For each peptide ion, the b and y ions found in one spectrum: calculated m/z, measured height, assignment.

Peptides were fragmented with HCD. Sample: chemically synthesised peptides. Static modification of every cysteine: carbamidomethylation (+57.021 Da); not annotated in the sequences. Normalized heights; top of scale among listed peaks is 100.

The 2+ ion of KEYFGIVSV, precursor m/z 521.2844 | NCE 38
118.086 43 y1+
205.118 100 y2+
258.145 11 b2+
304.187 3 y3+
313.153 1 b5++
421.208 11 b3+
568.277 5 b4+
625.298 28 b5+
738.382 38 b6+
837.451 6 b7+
924.483 1 b8+

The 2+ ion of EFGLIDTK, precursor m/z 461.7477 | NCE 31
147.113 16 y1+
238.639 1 y4++
248.160 100 y2+
277.118 4 b2+
295.181 2 y5++
323.692 1 y6++
334.140 3 b3+
363.187 59 y3+
397.226 2 y7++
447.224 1 b4+
476.271 85 y4+
589.356 11 y5+
646.377 74 y6+
793.445 4 y7+

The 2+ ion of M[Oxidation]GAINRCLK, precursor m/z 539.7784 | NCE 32
147.113 100 y1+
205.064 81 b2+
260.197 14 y2+
276.101 63 b3+
402.231 23 y6++
410.184 19 b7++
420.228 12 y3+
437.750 25 y7++
466.261 34 y8++
576.329 18 y4+
659.329 5 b6+
690.372 87 y5+
803.456 86 y6+
819.360 18 b7+
874.493 25 y7+
931.514 52 y8+
932.444 25 b8+

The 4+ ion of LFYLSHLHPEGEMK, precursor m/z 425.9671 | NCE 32
147.113 38 y1+
261.160 9 b2+
278.153 54 y2+
345.660 29 y6++
464.217 23 y4+
475.238 17 b12+++
539.261 21 y9++
582.777 41 y10++
593.260 21 y5+
639.319 23 y11++
690.313 100 y6+
720.851 13 y12++
827.372 34 y7+
940.456 16 y8+

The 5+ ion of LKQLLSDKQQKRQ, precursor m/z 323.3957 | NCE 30
147.076 21 y1+
242.186 19 b2+
280.169 4 y4++
303.178 35 y2+
310.842 5 y7+++
339.853 16 y8+++
370.245 67 b3+
399.740 27 b7++
408.246 69 y6++
431.272 37 y3+
465.759 48 y7++
483.329 12 b4+
509.275 100 y8++
559.331 57 y4+
565.817 15 y9++
687.390 61 y5+
815.485 6 y6+

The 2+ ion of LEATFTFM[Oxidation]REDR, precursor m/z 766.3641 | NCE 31
175.119 100 y1+
243.134 51 b2+
290.146 72 y2+
314.171 17 b3+
415.219 11 b4+
419.188 9 y3+
435.200 2 y6++
485.724 2 y7++
557.273 3 b9++
559.258 5 y8++
562.287 2 b5+
575.290 3 y4+
609.782 4 y9++
645.301 42 y10++
663.335 4 b6+
709.822 3 y11++
722.325 4 y5+
1113.540 2 b9+
1117.510 2 y8+
1242.582 7 b10+
1357.609 15 b11+

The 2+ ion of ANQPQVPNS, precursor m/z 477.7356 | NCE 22
186.087 33 b2+
314.146 54 b3+
317.146 100 y3+
416.214 9 y4+
539.257 12 b5+
638.326 60 b6+
641.325 29 y6+

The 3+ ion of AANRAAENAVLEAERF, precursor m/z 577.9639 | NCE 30
143.081 3 b2+
166.086 16 y1+
207.116 1 b4++
226.119 1 y3++
257.124 1 b3+
278.154 1 b6++
322.187 7 y2+
342.675 2 b7++
382.701 7 y6++
399.696 35 b8++
432.235 1 y7++
435.215 46 b9++
451.230 9 y3+
484.263 2 b5+
522.267 44 y4+
541.291 1 b11++
555.300 7 b6+
651.310 66 y5+
684.342 12 b7+
764.394 100 y6+
795.405 2 y14++
798.385 17 b8+
863.462 16 y7+
869.422 54 b9+
934.499 2 y8+
968.491 21 b10+
1081.575 1 b11+

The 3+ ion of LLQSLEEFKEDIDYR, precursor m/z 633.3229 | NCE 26
175.119 2 y1+
227.175 25 b2+
338.182 34 y2+
355.234 7 b3+
442.266 2 b4+
453.209 4 y3+
469.733 2 y7++
543.267 6 y8++
566.293 6 y4+
607.788 6 y9++
672.309 11 y10++
681.320 4 y5+
728.851 12 y11++
772.367 64 y12++
810.363 9 y6+
836.397 100 y13++
892.939 23 y14++
938.458 5 y7+
1085.526 3 y8+
1214.569 3 y9+
1343.611 2 y10+

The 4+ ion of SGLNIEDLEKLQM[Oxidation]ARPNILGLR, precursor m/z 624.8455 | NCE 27
145.061 7 b2+
175.119 5 y1+
258.145 14 b3+
372.188 17 b4+
485.272 6 b5+
505.317 3 y9++
578.835 6 y10++
590.014 13 y15+++
628.356 25 y16+++
642.864 10 y11++
671.370 100 y17+++
699.406 15 y12++
709.065 49 y18+++
747.079 93 y19+++
763.453 8 y13++
782.488 4 y7+
784.774 18 y20+++
803.781 13 y21+++
827.975 9 y14++
884.517 6 y15++
942.030 4 y16++
1006.552 10 y17++

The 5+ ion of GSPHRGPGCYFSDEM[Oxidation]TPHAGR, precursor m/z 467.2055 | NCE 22
145.061 2 b2+
175.119 2 y1+
232.140 4 y2+
269.148 2 y5++
303.178 5 y3+
319.672 2 y6++
343.819 3 y9+++
372.829 8 y10+++
393.190 10 y7++
421.852 2 y11+++
435.193 12 b12+++
440.236 2 y4+
453.704 36 b9++
457.711 21 y8++
515.225 42 y9++
535.235 100 b10++
537.289 17 y5+
558.741 89 y10++
608.769 18 b11++
632.275 4 y11++
638.337 7 y6+
652.285 2 b12++
709.799 4 b13++
785.372 2 y7+

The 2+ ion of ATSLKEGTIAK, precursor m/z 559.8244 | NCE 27
147.113 38 y1+
173.092 23 b2+
218.150 37 y2+
260.124 9 b3+
331.234 7 y3+
373.208 7 b4+
373.724 5 y7++
430.266 7 y8++
432.282 3 y4+
451.253 4 b9++
473.782 100 y9++
486.772 2 b10++
489.303 19 y5+
501.303 4 b5+
524.306 49 y10++
618.346 41 y6+
630.346 10 b6+
687.367 2 b7+
746.441 52 y7+
788.415 14 b8+
859.525 16 y8+
901.499 18 b9+
946.557 49 y9+
972.536 19 b10+
1047.604 2 y10+